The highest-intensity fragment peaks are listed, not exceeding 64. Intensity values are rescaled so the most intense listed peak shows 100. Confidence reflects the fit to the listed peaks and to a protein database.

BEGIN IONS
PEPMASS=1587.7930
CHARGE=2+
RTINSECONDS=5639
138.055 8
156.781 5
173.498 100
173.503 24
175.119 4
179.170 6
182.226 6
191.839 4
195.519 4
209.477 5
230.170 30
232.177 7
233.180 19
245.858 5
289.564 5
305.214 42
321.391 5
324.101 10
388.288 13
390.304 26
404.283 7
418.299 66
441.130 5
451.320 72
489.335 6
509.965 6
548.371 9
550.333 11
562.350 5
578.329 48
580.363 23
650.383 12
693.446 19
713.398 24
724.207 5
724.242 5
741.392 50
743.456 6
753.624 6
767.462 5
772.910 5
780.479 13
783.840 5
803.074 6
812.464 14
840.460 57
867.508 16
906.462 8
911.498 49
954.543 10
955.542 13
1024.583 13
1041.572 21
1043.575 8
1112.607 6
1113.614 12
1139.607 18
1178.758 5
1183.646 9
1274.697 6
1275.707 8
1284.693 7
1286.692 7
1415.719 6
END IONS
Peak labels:
y(1)	451.320
y(2)	580.363
y(3)	693.446
y(4)	780.479
y(5)	867.508
y(6)	954.543
y(7)	1041.572
y(8)	1112.607
y(9)	1183.646
y(10)	1284.693
b(1)	418.299
b(2)	578.329
b(3)	741.392
b(4)	840.460
b(5)	911.498
b(6)	1024.583
b(7)	1139.607
b(9)	1415.719
y(2)-H2O	562.350
a(1)	390.304
a(2)	550.333
a(3)	713.398
a(4)	812.464
int. C(cam)Y	324.101
cleaved tag	305.214
Candidate peptides:
1. (tmtpro)-LC(cam)YVALDFEQEM(ox)ATAASSSSLEK(tmtpro) 99%
Mods: a TMTpro tag on the N-terminus, carbamidomethylation on C2, oxidation on M12 and a TMTpro tag on K23; Calculated mass: 3173.5758 Da; Precursor error: -1.4 ppm; Bond coverage: 18 of 22; Stretches of unproven order: F8-E9, Q10-A13

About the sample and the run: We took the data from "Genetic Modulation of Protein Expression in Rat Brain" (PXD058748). Organism of origin: Rattus norvegicus. Sample details: material: whole brain. The protease here was trypsin. Data were collected with HCD fragmentation on Orbitrap Fusion.